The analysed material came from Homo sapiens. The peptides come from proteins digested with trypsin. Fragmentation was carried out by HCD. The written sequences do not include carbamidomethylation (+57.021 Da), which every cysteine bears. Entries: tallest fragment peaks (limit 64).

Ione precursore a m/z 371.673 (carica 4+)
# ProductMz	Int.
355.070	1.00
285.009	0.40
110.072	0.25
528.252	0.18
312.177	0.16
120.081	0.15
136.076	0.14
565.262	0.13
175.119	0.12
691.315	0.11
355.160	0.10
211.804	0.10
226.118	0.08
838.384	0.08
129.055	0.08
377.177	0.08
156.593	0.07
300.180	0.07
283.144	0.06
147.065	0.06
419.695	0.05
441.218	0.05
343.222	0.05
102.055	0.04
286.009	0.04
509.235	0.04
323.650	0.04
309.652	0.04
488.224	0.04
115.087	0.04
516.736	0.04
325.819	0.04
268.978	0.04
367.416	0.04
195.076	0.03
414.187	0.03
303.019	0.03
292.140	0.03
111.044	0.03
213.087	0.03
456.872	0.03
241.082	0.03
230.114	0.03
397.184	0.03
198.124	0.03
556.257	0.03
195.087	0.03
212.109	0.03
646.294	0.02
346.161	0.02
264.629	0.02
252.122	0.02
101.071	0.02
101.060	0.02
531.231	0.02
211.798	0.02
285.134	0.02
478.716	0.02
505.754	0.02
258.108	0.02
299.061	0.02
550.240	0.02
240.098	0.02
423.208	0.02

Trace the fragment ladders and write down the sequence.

Precursor neutral mass is 1482.663 Da (m/z 371.673, charge state 4+).

Beginning at water plus a proton (19.018), read the y ions from the C-terminus:
y1 175.119: +156.101 = R
y2 312.177: +137.058 = H
y3 441.218: +129.041 = E
y4 528.252: +87.034 = S
y5 691.315: +163.063 = Y
y6 838.384: +147.069 = F
From the final y ion to the whole peptide (MH+): 645.29 = a gap, left open

With a proton (1.007) as the starting point, the b ladder from the N-terminus reads:
b2 226.118: +225.111 = possibly P + Q
b3 355.160: +129.042 = E
b5 509.235: +154.075 = possibly G + P
b6 646.294: +137.059 = H

Sequence with mass gaps: [gap 225.111]E[gap 154.075]HFYSEHR.

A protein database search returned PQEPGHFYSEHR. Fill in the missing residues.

PQ accounts for the 225.111 gap (calc. 225.111).
PG accounts for the 154.075 gap (calc. 154.074).
Peptide mass: 1482.664 Da (calculated).

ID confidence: 99%
Peaks accounted for:
- 110.072: immonium H
- 528.252: y4
- 312.177: y2
- 120.081: immonium F
- 136.076: immonium Y
- 565.262: y9^2+
- 175.119: y1
- 691.315: y5
- 355.160: b3
- 226.118: b2
- 838.384: y6
- 377.177: y9^3+
- 156.593: y2^2+
- 419.695: y6^2+
- 441.218: y3
- 102.055: immonium E
- 509.235: b5
- 323.650: b6^2+
- 488.224: y7^2+
- 516.736: y8^2+
- 325.819: y7^3+
- 367.416: precursor-NH3^4+
- 292.140: internal-PGH
- 230.114: internal-QE-CO
- 397.184: b7^2+
- 198.124: a2
- 556.257: y9-H2O^2+
- 195.087: internal-GH
- 212.109: y3-H2O^2+
- 646.294: b6
- 346.161: y5^2+
- 264.629: y4^2+
- 101.071: immonium Q
- 285.134: internal-HF
- 478.716: b8^2+
- 258.108: internal-QE
- 240.098: internal-QE-H2O
- 423.208: y3-H2O